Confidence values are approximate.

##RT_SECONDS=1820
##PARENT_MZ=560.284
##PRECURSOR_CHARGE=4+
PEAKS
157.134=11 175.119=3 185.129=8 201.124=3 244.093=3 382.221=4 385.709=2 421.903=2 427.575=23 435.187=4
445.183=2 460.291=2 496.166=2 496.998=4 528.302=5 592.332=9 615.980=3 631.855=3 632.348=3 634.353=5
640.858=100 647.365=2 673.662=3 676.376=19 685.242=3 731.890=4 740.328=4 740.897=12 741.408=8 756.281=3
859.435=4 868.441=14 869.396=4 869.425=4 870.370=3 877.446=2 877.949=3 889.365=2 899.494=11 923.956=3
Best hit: LAGDQGSEEAPQRPPASSATLR - 0.99
Elemental formula: C92H152N30O35; Bonds covered: 11 of 21; Taxon: Homo sapiens; Residues the ladder does not order: L1-A2, G3-Q5, G6-E8, P14-A16, A19-L21
What each peak is:
m/z 157.134: a2
m/z 175.119: y1
m/z 185.129: b2
m/z 244.093: DQ internal
m/z 382.221: PQR internal
m/z 427.575: y12+++
m/z 460.291: y4
m/z 528.302: y10++
m/z 592.332: y11++
m/z 631.855: y12-H2O++
m/z 632.348: y12-NH3++
m/z 634.353: y6
m/z 640.858: y12++
m/z 647.365: PQRPPA internal
m/z 676.376: y13++
m/z 731.890: y14-H2O++
m/z 740.328: b8-H2O
m/z 740.897: y14++
m/z 868.441: y17-H2O++
m/z 877.446: y17++
m/z 877.949: y17++ iso1
m/z 899.494: y9

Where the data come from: organism=Homo sapiens. Cleaved with trypsin. Fragmentation technique: HCD.